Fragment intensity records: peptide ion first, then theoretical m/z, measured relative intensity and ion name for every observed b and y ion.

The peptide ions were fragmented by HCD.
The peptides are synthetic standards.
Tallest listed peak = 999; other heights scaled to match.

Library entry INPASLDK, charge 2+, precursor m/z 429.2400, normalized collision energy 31
m/z 147.113: 90 "y1"
m/z 228.134: 250 "b2"
m/z 262.140: 150 "y2"
m/z 315.676: 310 "y6^2+"
m/z 375.224: 110 "y3"
m/z 462.256: 250 "y4"
m/z 533.293: 210 "y5"
m/z 630.346: 999 "y6"
m/z 744.389: 110 "y7"

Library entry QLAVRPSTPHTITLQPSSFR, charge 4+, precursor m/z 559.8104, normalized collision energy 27
m/z 175.119: 30 "y1"
m/z 242.150: 50 "b2"
m/z 297.156: 300 "y5^2+"
m/z 322.187: 10 "y2"
m/z 409.219: 50 "y3"
m/z 468.251: 30 "y8^2+"
m/z 496.251: 110 "y4"
m/z 505.960: 70 "b14^3+"
m/z 544.304: 30 "b10^2+"
m/z 593.304: 999 "y5"
m/z 594.828: 50 "b11^2+"
m/z 643.846: 20 "y11^2+"
m/z 651.370: 30 "b12^2+"
m/z 665.697: 70 "y18^3+"
m/z 701.894: 130 "b13^2+"
m/z 703.392: 40 "y19^3+"
m/z 721.363: 100 "y6"
m/z 758.436: 110 "b14^2+"
m/z 822.465: 60 "b15^2+"
m/z 834.447: 40 "y7"
m/z 935.495: 90 "y8"
m/z 1048.579: 10 "y9"

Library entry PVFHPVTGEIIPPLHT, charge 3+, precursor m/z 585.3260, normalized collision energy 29
m/z 197.128: 30 "b2"
m/z 257.124: 70 "y2"
m/z 282.661: 230 "y5^2+"
m/z 339.203: 30 "y6^2+"
m/z 370.208: 10 "y3"
m/z 389.716: 20 "b7^2+"
m/z 418.227: 20 "b8^2+"
m/z 467.261: 100 "y4"
m/z 481.256: 90 "b4"
m/z 482.748: 230 "b9^2+"
m/z 539.301: 70 "y10^2+"
m/z 564.314: 999 "y5"
m/z 677.398: 100 "y6"
m/z 778.425: 20 "b7"
m/z 790.482: 10 "y7"
m/z 835.446: 20 "b8"
m/z 964.489: 300 "b9"
m/z 1077.594: 270 "y10"
m/z 1190.657: 40 "b11"

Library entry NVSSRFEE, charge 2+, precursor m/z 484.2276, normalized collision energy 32
m/z 148.060: 40 "y1"
m/z 214.119: 80 "b2"
m/z 544.284: 10 "b5"
m/z 580.273: 20 "y4"
m/z 667.305: 110 "y5"
m/z 754.337: 999 "y6"
m/z 820.395: 10 "b7"
m/z 853.405: 30 "y7"

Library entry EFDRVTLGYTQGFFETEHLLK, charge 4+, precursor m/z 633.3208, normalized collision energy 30
m/z 147.113: 575 "y1"
m/z 187.144: 91 "y3^2+"
m/z 260.197: 363 "y2"
m/z 277.118: 121 "b2"
m/z 370.719: 91 "y6^2+"
m/z 373.281: 121 "y3"
m/z 508.774: 394 "y8^2+"
m/z 510.340: 333 "y4"
m/z 548.246: 121 "b4"
m/z 582.308: 151 "y9^2+"
m/z 610.819: 878 "y10^2+"
m/z 639.382: 151 "y5"
m/z 674.848: 212 "y11^2+"
m/z 725.372: 787 "y12^2+"
m/z 740.430: 696 "y6"
m/z 748.362: 515 "b6"
m/z 835.415: 726 "y14^2+"
m/z 869.473: 757 "y7"
m/z 891.957: 182 "y15^2+"
m/z 918.468: 454 "b8"
m/z 1016.541: 999 "y8"
m/z 1163.609: 182 "y9"
m/z 1220.631: 605 "y10"

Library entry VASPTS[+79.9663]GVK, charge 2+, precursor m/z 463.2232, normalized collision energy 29
m/z 147.113: 210 "y1"
m/z 171.113: 999 "b2"
m/z 258.145: 220 "b3"
m/z 303.203: 110 "y3"
m/z 334.654: 450 "y6^2+"
m/z 355.198: 50 "b4"
m/z 378.170: 240 "y7^2+"
m/z 470.201: 50 "y4"
m/z 571.249: 70 "y5"
m/z 668.302: 519 "y6"
m/z 755.333: 839 "y7"
m/z 826.371: 390 "y8"

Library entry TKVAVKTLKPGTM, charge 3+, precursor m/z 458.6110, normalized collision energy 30
m/z 150.058: 300 "y1"
m/z 230.150: 370 "b2"
m/z 251.106: 90 "y2"
m/z 308.127: 20 "y3"
m/z 314.213: 50 "b6^2+"
m/z 323.683: 20 "y6^2+"
m/z 329.218: 200 "b3"
m/z 364.737: 40 "b7^2+"
m/z 374.207: 40 "y7^2+"
m/z 400.255: 230 "b4"
m/z 405.180: 709 "y4"
m/z 438.255: 250 "y8^2+"
m/z 485.326: 20 "b9^2+"
m/z 487.789: 100 "y9^2+"
m/z 499.324: 360 "b5"
m/z 523.307: 220 "y10^2+"
m/z 533.275: 380 "y5"
m/z 562.364: 40 "b11^2+"
m/z 572.842: 999 "y11^2+"
m/z 612.887: 50 "b12^2+"
m/z 627.419: 100 "b6"
m/z 636.889: 190 "y12^2+"
m/z 646.359: 330 "y6"
m/z 747.407: 519 "y7"
m/z 875.502: 150 "y8"
m/z 974.570: 40 "y9"
m/z 1045.607: 20 "y10"

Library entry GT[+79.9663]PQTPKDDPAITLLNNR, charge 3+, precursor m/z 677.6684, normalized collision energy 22
m/z 289.162: 50 "y2"
m/z 315.190: 60 "y5^2+"
m/z 403.205: 390 "y3"
m/z 422.256: 190 "y7^2+"
m/z 506.301: 120 "y9^2+"
m/z 516.289: 959 "y4"
m/z 594.750: 200 "b11^2+"
m/z 629.373: 789 "y5"
m/z 651.292: 210 "b12^2+"
m/z 701.816: 230 "b13^2+"
m/z 730.421: 999 "y6"
m/z 733.902: 130 "y13^2+"
m/z 758.358: 140 "b14^2+"
m/z 784.426: 100 "y14^2+"
m/z 843.505: 210 "y7"
m/z 896.981: 100 "y16^2+"
m/z 928.943: 80 "b17^2+"
m/z 1020.403: 60 "b9"
m/z 1188.493: 250 "b11"
m/z 1301.577: 60 "b12"

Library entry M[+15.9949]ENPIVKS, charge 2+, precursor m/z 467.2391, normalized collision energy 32
m/z 106.050: 90 "y1"
m/z 234.145: 999 "y2"
m/z 272.179: 70 "y5^2+"
m/z 277.085: 619 "b2"
m/z 333.213: 410 "y3"
m/z 391.128: 779 "b3"
m/z 446.297: 110 "y4"
m/z 488.181: 210 "b4"
m/z 543.350: 619 "y5"
m/z 601.265: 190 "b5"
m/z 657.393: 280 "y6"
m/z 700.333: 70 "b6"
m/z 786.436: 90 "y7"

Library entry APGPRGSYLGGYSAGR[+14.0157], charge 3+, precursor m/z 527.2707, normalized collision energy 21
m/z 169.097: 40 "b2"
m/z 202.616: 20 "y4^2+"
m/z 246.156: 80 "y2"
m/z 284.148: 160 "y5^2+"
m/z 312.659: 60 "y6^2+"
m/z 317.193: 180 "y3"
m/z 341.169: 200 "y7^2+"
m/z 393.698: 130 "b8^2+"
m/z 397.711: 130 "y8^2+"
m/z 404.225: 649 "y4"
m/z 450.240: 719 "b9^2+"
m/z 478.751: 340 "b10^2+"
m/z 507.262: 290 "b11^2+"
m/z 567.289: 200 "y5"
m/z 588.793: 330 "b12^2+"
m/z 624.310: 320 "y6"
m/z 632.309: 110 "b13^2+"
m/z 667.828: 20 "b14^2+"
m/z 677.847: 20 "y13^2+"
m/z 681.331: 999 "y7"
m/z 706.357: 260 "y14^2+"
m/z 754.884: 70 "y15^2+"
m/z 786.389: 330 "b8"
m/z 794.416: 40 "y8"
m/z 899.473: 290 "b9"
m/z 956.495: 110 "b10"
m/z 1013.516: 150 "b11"

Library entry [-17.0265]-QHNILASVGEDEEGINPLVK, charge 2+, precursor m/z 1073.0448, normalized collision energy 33
m/z 147.113: 30 "y1"
m/z 246.181: 70 "y2"
m/z 249.098: 210 "b2"
m/z 359.265: 20 "y3"
m/z 363.141: 999 "b3"
m/z 456.318: 320 "y4"
m/z 476.225: 939 "b4"
m/z 570.361: 160 "y5"
m/z 589.309: 350 "b5"
m/z 660.346: 160 "b6"
m/z 683.445: 10 "y6"
m/z 740.466: 70 "y7"
m/z 747.378: 20 "b7"
m/z 869.509: 30 "y8"
m/z 998.552: 40 "y9"
m/z 1113.579: 30 "y10"
m/z 1242.621: 10 "y11"
m/z 1299.643: 120 "y12"
m/z 1398.711: 40 "y13"
m/z 1462.645: 20 "b14"
m/z 1485.743: 80 "y14"
m/z 1556.780: 80 "y15"
m/z 1669.864: 40 "y16"

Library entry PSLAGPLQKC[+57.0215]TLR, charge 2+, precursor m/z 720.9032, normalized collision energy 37
m/z 175.119: 400 "y1"
m/z 185.092: 480 "b2"
m/z 288.203: 40 "y2"
m/z 298.176: 320 "b3"
m/z 369.213: 80 "b4"
m/z 389.251: 40 "y3"
m/z 508.289: 200 "y8^2+"
m/z 536.800: 230 "y9^2+"
m/z 549.281: 190 "y4"
m/z 572.319: 140 "y10^2+"
m/z 628.861: 110 "y11^2+"
m/z 672.377: 110 "y12^2+"
m/z 677.376: 290 "y5"
m/z 805.435: 250 "y6"
m/z 918.519: 140 "y7"
m/z 1015.572: 669 "y8"
m/z 1072.593: 999 "y9"
m/z 1143.630: 629 "y10"
m/z 1256.714: 130 "y11"
m/z 1343.746: 110 "y12"